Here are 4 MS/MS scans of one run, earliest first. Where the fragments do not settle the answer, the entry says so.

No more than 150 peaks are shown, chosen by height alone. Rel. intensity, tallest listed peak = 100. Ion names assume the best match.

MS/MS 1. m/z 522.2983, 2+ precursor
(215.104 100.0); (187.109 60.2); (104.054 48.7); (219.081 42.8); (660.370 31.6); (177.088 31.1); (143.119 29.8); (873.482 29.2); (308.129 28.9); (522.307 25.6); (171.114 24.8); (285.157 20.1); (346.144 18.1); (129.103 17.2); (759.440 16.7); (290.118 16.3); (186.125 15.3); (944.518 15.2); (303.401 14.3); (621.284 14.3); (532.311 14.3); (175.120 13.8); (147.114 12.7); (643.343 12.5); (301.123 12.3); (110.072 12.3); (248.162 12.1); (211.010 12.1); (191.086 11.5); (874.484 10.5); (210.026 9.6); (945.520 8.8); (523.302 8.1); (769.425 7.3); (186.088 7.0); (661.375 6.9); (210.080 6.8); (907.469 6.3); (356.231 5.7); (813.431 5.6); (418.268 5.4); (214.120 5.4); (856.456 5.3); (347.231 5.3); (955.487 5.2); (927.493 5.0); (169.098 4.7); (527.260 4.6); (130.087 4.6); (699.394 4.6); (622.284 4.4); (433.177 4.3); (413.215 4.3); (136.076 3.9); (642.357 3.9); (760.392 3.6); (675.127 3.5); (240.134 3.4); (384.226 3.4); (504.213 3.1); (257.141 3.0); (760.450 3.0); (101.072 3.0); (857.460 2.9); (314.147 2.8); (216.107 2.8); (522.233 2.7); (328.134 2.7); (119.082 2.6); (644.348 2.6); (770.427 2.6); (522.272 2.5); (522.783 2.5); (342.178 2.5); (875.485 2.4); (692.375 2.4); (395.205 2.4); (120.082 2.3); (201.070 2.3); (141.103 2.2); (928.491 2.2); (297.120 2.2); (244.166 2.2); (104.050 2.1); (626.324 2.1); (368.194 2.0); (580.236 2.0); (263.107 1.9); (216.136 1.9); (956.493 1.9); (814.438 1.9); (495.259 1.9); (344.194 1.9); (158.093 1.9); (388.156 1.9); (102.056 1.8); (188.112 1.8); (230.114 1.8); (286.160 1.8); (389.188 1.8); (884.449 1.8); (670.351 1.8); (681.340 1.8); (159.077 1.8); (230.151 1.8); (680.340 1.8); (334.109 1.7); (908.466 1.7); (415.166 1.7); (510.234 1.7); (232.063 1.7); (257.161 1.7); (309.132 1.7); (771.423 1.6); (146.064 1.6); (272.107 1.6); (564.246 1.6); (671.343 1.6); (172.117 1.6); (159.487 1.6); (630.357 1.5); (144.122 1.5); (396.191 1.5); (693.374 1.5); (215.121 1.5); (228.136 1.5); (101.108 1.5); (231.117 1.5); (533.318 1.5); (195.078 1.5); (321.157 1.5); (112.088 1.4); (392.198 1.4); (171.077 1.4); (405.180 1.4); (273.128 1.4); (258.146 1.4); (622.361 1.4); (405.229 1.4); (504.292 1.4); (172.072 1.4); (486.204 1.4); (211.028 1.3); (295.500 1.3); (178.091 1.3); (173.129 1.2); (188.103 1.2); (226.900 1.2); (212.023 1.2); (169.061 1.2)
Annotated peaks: 147.11 (y1), 248.16 (y2), 347.23 (y3), 418.27 (y4), 532.31 (y5), 660.37 (y6), 759.44 (y7), 873.48 (y8), 944.52 (y9), 171.11 (b2), 285.16 (b3), 384.23 (b4), 626.32 (b6), 129.10 (y1-H2O), 130.09 (y1-NH3), 230.15 (y2-H2O), 642.36 (y6-H2O), 643.34 (y6-NH3), 856.46 (y8-NH3), 927.49 (y9-NH3), 495.26 (b5-NH3), 680.34 (b7-NH3), 143.12 (a2), 257.16 (a3), 356.23 (a4), 314.15 (int. QNA), 342.18 (int. NVQ), 413.22 (int. ANVQ), 101.07 (Q immonium), 101.11 (K immonium), 144.12 (a2 iso1), 172.12 (b2 iso1), 286.16 (b3 iso1), 533.32 (y5 iso1), 644.35 (y6-NH3 iso1), 661.38 (y6 iso1), 760.45 (y7 iso1), 857.46 (y8-NH3 iso1), 874.48 (y8 iso1), 875.49 (y8 iso2), 928.49 (y9-NH3 iso1), 945.52 (y9 iso1)
Top hit: VANVQNAVTK (secure)
Modified residues: none; Explained intensity: 33%; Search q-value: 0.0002; Protein's organism: Drosophila melanogaster

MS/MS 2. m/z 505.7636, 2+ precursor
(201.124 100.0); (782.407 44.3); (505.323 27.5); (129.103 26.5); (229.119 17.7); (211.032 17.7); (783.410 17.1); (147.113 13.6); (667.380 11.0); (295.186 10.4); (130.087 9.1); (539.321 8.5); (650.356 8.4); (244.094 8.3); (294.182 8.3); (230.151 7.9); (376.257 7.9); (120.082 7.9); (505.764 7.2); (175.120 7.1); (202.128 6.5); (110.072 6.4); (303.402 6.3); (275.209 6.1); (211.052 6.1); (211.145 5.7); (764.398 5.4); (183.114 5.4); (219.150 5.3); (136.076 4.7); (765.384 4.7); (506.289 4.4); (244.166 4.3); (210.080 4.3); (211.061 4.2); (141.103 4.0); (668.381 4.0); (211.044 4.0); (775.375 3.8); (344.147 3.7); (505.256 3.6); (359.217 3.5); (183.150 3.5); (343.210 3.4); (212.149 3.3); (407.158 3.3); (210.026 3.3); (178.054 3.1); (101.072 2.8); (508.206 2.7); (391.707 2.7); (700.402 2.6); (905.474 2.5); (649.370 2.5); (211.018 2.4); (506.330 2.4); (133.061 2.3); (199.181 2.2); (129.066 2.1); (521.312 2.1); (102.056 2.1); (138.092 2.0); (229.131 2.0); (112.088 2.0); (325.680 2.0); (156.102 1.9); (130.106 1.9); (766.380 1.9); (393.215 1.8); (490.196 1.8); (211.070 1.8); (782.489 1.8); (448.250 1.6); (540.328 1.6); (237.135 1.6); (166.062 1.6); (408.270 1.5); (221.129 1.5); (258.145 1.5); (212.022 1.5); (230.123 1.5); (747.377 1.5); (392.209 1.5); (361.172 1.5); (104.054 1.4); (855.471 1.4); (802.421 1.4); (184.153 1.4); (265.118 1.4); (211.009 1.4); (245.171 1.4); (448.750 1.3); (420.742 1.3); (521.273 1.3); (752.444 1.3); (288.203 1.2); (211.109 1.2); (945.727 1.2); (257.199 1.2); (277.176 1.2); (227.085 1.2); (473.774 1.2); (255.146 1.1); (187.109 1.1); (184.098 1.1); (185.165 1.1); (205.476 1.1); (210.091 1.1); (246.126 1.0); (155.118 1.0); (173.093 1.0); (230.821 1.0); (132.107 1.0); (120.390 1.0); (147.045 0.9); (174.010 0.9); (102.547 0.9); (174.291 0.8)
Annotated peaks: 147.11 (y1), 275.21 (y2), 376.26 (y3), 539.32 (y4), 667.38 (y5), 782.41 (y6), 391.71 (y6++), 448.25 (y7++), 229.12 (b2), 344.15 (b3), 129.10 (y1-H2O), 130.09 (y1-NH3), 257.20 (y2-H2O), 521.31 (y4-H2O), 649.37 (y5-H2O), 650.36 (y5-NH3), 325.68 (y5-NH3++), 764.40 (y6-H2O), 765.38 (y6-NH3), 211.11 (b2-H2O), 201.12 (a2), 505.76 (precursor++), 230.15 (int. TK), 244.09 (int. DQ), 265.12 (int. YT), 393.22 (int. YTK), 407.16 (int. DQY), 508.21 (int. DQYT), 521.27 (int. QYTK), 101.07 (Q immonium), 136.08 (Y immonium), 130.11 (y1-H2O iso1), 202.13 (a2 iso1), 230.12 (b2 iso1), 392.21 (y6++ iso1), 448.75 (y7++ iso1), 540.33 (y4 iso1), 668.38 (y5 iso1), 766.38 (y6-NH3 iso1), 783.41 (y6 iso1)
Top hit: DLDQYTKK (secure)
Modified residues: none; Explained intensity: 60%; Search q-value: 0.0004; Protein's organism: Drosophila melanogaster

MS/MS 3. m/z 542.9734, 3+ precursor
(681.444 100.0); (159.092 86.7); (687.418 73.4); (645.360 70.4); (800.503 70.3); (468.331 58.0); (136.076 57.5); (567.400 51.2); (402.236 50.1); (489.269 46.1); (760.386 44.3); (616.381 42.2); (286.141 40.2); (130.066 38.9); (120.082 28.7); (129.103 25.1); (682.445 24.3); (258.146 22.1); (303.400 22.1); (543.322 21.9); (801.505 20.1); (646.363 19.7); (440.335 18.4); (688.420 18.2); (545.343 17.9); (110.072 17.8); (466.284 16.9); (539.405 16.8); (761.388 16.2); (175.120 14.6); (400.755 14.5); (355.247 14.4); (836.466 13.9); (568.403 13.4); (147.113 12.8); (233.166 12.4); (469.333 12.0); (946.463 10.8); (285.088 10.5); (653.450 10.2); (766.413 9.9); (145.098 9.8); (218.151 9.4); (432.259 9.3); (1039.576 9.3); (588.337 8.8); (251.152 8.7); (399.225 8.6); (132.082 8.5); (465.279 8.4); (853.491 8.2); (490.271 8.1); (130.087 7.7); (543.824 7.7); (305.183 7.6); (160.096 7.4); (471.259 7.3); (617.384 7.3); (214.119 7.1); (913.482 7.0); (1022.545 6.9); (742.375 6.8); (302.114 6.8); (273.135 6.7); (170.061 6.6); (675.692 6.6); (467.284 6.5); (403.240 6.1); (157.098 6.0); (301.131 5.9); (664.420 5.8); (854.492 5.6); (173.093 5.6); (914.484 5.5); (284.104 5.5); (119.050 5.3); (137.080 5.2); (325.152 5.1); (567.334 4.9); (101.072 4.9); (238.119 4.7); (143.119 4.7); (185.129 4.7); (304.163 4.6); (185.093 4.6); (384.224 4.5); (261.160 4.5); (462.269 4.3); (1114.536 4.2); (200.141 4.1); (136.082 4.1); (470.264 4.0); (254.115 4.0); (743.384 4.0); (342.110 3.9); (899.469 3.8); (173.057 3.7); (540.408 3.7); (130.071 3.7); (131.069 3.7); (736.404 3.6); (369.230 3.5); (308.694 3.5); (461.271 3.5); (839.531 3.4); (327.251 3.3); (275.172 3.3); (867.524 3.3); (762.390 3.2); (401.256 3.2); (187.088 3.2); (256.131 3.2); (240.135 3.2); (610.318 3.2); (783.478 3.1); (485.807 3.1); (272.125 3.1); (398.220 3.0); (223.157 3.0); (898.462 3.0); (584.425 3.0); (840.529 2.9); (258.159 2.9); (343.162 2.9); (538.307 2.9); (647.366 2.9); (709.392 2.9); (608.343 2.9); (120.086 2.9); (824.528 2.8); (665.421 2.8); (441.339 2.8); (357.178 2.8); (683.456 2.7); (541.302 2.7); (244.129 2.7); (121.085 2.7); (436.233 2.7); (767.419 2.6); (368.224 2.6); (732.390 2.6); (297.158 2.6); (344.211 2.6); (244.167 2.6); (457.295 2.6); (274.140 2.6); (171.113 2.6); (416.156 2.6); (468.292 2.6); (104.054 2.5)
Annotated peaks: 147.11 (y1), 218.15 (y2), 305.18 (y3), 402.24 (y4), 489.27 (y5), 588.34 (y6), 645.36 (y7), 760.39 (y8), 946.46 (y9), 355.25 (b3), 468.33 (b4), 567.40 (b5), 681.44 (b6), 867.52 (b7), 1039.58 (b9), 129.10 (y1-H2O), 130.09 (y1-NH3), 200.14 (y2-H2O), 384.22 (y4-H2O), 471.26 (y5-H2O), 742.38 (y8-H2O), 120.08 (b2-NH3++), 664.42 (b6-NH3), 1022.55 (b9-NH3), 732.39 (b14-NH3++), 327.25 (a3), 440.34 (a4), 539.41 (a5), 653.45 (a6), 839.53 (a7), 157.10 (int. GV), 185.09 (int. SP), 214.12 (int. VN), 238.12 (int. PSA-H2O), 244.13 (int. GVS), 256.13 (int. PSA), 272.13 (int. DGV), 273.14 (int. NW-CO), 301.13 (int. NW), 302.11 (int. WD), 343.16 (int. SPSA), 416.16 (int. NWD), 159.09 (W immonium), 160.10 (W immonium iso1), 274.14 (int. NW-CO iso1), 403.24 (y4 iso1), 441.34 (a4 iso1), 469.33 (b4 iso1), 490.27 (y5 iso1), 540.41 (a5 iso1), 568.40 (b5 iso1), 646.36 (y7 iso1), 647.37 (y7 iso2), 665.42 (b6-NH3 iso1), 682.45 (b6 iso1), 743.38 (y8-H2O iso1), 761.39 (y8 iso1), 762.39 (y8 iso2), 840.53 (a7 iso1)
Top hit: RVVIVNWDGVSPSAK (secure)
Modified residues: none; Explained intensity: 52%; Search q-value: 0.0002
Likely also present: DGILAALKER (2+), giving 173.06 (b2), 175.12 (y1), 286.14 (b3), 304.16 (y2), 399.23 (b4), 432.26 (y3), 470.26 (b5), 541.30 (b6), 545.34 (y4), 616.38 (y5), 687.42 (y6), 800.50 (y7)

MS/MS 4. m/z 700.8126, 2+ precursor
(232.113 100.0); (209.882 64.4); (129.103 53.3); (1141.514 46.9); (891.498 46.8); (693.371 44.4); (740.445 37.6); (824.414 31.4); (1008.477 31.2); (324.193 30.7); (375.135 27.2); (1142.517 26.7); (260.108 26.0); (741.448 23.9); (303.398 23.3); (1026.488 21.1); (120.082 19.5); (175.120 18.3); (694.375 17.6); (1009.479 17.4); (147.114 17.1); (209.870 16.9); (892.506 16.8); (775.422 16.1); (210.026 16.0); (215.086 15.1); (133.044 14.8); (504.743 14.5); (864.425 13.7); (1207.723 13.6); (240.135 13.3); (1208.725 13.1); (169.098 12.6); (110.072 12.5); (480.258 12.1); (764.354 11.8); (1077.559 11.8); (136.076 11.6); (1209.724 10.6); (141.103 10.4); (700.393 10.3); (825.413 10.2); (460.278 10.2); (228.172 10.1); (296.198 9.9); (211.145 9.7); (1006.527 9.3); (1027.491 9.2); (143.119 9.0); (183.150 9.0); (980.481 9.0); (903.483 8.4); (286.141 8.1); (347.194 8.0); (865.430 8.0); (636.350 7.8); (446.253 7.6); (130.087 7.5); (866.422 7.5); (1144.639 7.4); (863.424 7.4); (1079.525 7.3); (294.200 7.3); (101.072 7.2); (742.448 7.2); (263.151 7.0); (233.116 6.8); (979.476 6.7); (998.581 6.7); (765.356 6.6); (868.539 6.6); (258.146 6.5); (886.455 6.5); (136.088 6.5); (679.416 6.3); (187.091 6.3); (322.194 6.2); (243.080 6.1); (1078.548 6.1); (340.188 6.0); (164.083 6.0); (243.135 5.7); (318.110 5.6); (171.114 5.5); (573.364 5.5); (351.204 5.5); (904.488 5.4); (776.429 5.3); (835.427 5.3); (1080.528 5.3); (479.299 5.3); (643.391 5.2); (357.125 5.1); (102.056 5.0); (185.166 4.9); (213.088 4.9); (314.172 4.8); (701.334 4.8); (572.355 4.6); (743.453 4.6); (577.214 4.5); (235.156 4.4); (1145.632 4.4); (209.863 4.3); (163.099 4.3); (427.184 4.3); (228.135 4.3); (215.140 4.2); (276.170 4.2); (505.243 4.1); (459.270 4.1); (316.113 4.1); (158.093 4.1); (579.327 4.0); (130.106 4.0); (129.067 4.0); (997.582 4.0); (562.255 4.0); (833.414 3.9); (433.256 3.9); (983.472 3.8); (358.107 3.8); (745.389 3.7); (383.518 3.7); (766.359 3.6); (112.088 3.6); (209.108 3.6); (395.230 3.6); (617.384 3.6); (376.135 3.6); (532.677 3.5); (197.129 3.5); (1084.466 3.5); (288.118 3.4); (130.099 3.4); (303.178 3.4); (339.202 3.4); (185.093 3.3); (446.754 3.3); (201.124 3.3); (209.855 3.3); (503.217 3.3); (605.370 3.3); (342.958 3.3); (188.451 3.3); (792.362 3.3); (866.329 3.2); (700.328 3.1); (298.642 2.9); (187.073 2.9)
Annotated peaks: 175.12 (y1), 276.17 (y2), 480.26 (y4), 579.33 (y5), 636.35 (y6), 693.37 (y7), 347.19 (y7++), 824.41 (y8), 1026.49 (y9), 1141.51 (y10), 260.11 (b2), 375.14 (b3), 577.21 (b4), 158.09 (y1-NH3), 1008.48 (y9-H2O), 504.74 (y9-H2O++), 562.26 (y10-H2O++), 357.13 (b3-H2O), 133.04 (a1), 232.11 (a2), 112.09 (R-NH3 immonium), 120.08 (F immonium), 233.12 (a2 iso1), 376.14 (b3 iso1), 505.24 (y9-H2O++ iso1), 694.38 (y7 iso1), 825.41 (y8 iso1), 1009.48 (y9-H2O iso1), 1027.49 (y9 iso1), 1142.52 (y10 iso1)
Top hit: C[Carbamidomethyl]VDW[Oxidation]MGGVGFTR (favoured); alternatively C[Carbamidomethyl]VDWM[Oxidation]GGVGFTR (outside chance)
Positional isomers that this scan does not fully resolve.

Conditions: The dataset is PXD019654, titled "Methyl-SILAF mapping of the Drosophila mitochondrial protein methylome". Sample organism: Drosophila melanogaster. Proteolytic enzyme: trypsin. Tandem mass spectra were obtained by HCD.